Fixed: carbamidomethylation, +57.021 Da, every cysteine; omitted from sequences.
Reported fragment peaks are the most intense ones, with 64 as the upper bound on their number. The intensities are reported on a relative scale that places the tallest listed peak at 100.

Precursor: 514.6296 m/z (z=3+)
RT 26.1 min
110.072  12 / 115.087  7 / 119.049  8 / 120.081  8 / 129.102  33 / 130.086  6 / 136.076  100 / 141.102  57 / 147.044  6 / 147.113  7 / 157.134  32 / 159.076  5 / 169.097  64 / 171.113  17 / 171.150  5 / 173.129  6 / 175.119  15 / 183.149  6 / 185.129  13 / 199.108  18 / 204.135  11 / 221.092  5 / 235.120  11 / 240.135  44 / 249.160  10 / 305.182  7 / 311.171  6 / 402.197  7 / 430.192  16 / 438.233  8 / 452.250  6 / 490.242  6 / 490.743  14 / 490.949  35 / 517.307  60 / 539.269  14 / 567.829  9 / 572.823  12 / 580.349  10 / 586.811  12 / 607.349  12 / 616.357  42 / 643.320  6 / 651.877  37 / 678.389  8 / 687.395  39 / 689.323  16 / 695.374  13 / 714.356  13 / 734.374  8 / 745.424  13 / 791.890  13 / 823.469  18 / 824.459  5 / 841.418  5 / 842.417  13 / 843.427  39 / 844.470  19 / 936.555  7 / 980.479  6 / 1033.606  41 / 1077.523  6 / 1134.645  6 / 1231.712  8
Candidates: no peptide assigned
Precursor neutral mass: 1540.867 Da

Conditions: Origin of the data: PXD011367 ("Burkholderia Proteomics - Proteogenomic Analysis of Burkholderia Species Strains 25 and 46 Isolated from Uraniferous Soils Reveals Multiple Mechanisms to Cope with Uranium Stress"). Organism of origin: Burkholderia sp. H5.7(2011). Conditions of this sample: strain: SRS-46; genome: SAMN08567954; material: cells; treatment: untreated (no uranium); dose: 0 µM uranium; time: 1 day; medium: 4 M medium with 0.04% yeast extract. Peptides were generated by digestion with trypsin. Measured on Q Exactive.